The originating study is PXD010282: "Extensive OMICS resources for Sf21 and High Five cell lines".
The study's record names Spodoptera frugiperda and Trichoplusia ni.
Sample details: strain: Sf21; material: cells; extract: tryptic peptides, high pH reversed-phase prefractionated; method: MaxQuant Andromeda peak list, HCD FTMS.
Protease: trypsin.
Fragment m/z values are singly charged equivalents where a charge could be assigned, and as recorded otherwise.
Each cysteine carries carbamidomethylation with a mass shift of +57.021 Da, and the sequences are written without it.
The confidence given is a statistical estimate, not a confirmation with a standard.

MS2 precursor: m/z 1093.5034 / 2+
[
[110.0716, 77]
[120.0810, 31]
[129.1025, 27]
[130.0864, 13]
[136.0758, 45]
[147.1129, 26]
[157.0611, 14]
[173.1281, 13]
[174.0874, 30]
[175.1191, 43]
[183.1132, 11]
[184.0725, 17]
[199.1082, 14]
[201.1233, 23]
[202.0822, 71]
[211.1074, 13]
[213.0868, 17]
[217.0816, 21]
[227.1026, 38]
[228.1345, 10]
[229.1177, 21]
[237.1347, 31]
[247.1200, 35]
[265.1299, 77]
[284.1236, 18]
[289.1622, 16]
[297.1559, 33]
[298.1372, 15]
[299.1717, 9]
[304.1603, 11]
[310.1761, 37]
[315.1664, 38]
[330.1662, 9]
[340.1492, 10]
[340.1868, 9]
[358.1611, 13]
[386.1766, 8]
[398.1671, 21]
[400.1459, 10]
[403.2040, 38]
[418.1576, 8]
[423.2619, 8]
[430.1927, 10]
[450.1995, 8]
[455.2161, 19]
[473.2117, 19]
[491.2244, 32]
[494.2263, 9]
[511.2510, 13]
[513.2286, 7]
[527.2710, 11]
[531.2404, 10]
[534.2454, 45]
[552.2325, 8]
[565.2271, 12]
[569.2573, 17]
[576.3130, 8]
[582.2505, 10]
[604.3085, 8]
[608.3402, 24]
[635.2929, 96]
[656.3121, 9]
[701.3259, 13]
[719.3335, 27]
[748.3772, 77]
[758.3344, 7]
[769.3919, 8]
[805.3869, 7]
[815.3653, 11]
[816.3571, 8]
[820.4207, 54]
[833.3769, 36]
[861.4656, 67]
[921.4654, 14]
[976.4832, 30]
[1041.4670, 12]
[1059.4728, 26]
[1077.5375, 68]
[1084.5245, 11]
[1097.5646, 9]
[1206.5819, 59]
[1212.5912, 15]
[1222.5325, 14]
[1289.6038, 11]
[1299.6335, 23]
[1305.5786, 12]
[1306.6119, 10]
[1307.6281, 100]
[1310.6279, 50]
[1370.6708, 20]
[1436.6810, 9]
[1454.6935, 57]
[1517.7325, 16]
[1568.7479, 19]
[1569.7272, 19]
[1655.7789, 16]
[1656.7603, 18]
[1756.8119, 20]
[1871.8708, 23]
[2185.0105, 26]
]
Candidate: NSIDTSNFTETDILTMNNR
Est. probability: 99%
Lower-ranked matches: none
Modifications: none; Calculated mass: 2184.9957 Da; Error: -1.6 ppm; Cleavages seen: 17 of 18; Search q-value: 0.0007; Species: Spodoptera frugiperda; Observed mass: 2184.992 Da
Assignments: F immonium 120.0810 | int. SI-CO 173.1281 | a2 174.0874 | y1 175.1191 | int. SI-H2O 183.1132 | b2-H2O 184.0725 | int. SI 201.1233 | b2 202.0822 | int. DT 217.0816 | int. ID 229.1177 | y2 289.1622 | b3-H2O 297.1559 | b3-NH3 298.1372 | b3 315.1664 | int. IDT 330.1662 | y3-NH3 386.1766 | y3 403.2040 | int. DTSN 418.1576 | b4 430.1927 | int. TSNF 450.1995 | b5-H2O 513.2286 | b5 531.2404 | y4 534.2454 | y5 635.2929 | y12-NH3 2+ 719.3335 | y6 748.3772 | y7 861.4656 | y8 976.4832 | y9 1077.5375 | y10 1206.5819 | y11 1307.6281 | y12-H2O 1436.6810 | y12 1454.6935 | y13 1568.7479 | y14 1655.7789 | y15 1756.8119